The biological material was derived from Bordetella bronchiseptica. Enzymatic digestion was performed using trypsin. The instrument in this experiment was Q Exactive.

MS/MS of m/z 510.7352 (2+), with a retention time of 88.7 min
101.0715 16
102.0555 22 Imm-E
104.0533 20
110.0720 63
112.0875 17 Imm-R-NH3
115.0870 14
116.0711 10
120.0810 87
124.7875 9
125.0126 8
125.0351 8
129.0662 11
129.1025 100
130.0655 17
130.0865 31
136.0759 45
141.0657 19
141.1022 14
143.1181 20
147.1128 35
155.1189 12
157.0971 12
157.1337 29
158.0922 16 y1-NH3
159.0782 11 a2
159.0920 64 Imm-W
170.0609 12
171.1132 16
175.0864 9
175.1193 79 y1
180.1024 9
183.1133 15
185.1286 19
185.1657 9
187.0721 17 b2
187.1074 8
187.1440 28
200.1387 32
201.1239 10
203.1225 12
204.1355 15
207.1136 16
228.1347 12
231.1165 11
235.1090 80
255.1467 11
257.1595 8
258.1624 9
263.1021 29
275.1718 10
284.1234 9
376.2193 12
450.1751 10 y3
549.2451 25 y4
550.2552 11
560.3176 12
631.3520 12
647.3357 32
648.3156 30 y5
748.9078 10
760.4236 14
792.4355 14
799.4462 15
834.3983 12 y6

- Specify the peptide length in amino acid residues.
  Number of residues: 8.

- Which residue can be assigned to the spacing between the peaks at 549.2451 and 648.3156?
  Difference 99.0705, in line with valine (V) (residue mass 99.0684).

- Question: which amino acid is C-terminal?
  R (arginine).

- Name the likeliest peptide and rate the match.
  GEWVVC(cam)DR 0.90